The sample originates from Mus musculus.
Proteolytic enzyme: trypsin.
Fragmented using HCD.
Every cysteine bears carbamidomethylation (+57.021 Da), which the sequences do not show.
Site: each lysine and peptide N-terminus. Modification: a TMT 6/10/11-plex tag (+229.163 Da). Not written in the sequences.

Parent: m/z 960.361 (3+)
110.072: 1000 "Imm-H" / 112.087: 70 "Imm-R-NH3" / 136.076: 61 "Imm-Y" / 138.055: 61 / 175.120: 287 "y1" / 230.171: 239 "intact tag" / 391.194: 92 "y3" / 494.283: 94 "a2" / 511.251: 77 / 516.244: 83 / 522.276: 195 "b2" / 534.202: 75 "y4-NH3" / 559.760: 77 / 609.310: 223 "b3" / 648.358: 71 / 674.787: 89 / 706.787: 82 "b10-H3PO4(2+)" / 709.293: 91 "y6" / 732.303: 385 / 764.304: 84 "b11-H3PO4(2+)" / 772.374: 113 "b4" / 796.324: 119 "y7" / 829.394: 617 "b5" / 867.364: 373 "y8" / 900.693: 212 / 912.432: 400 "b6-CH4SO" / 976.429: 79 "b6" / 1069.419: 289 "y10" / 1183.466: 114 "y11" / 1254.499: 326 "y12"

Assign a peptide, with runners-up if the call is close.
YESYGM(+15.99)HS(+79.97)DDDANSDASSACSER
Probability: 99%

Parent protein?
CLIP-associating protein 2 (Clasp2, Q8BRT1), residues 607 to 629.

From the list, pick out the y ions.
y1, y3, y6, y7, y8, y10, y11 and y12.

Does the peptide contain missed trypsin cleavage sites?
No.